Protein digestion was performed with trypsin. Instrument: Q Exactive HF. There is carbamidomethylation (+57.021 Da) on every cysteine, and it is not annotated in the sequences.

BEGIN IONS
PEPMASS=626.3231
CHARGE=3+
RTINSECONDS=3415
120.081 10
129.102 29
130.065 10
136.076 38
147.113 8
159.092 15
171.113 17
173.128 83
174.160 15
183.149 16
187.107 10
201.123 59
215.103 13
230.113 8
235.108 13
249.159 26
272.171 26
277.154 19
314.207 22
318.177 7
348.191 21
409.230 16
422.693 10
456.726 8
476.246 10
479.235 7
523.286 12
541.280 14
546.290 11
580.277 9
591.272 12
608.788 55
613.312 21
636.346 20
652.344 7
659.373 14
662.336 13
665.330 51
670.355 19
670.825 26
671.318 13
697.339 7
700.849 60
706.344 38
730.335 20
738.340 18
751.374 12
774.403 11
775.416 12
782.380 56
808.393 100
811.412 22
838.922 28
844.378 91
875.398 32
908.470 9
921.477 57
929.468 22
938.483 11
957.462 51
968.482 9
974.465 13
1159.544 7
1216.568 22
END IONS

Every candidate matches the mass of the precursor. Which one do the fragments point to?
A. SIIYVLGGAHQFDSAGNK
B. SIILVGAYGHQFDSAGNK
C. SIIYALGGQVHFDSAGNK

The peptide is SIIYALGGQVHFDSAGNK (C). How many b and y ions match? 10 for A, 9 for B and 17 for C.

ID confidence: 99%
Explained peaks: imm(F) at 120.081 | y(1)-H2O at 129.102 | imm(Y) at 136.076 | y(1) at 147.113 | internal LG at 171.113 | a(2) at 173.128 | b(2) at 201.123 | y(5)-NH3++ at 230.113 | internal YA at 235.108 | internal IY-CO at 249.159 | internal IY at 277.154 | b(3) at 314.207 | y(3) at 318.177 | internal IYA at 348.191 | y(5) at 476.246 | y(11)++ at 580.277 | y(6) at 591.272 | y(12)++ at 608.788 | y(13)++ at 665.330 | y(14)++ at 700.849 | y(7) at 738.340 | y(15)++ at 782.380 | y(16)++ at 838.922 | y(8) at 875.398 | y(9) at 974.465 | y(11) at 1159.544 | y(12) at 1216.568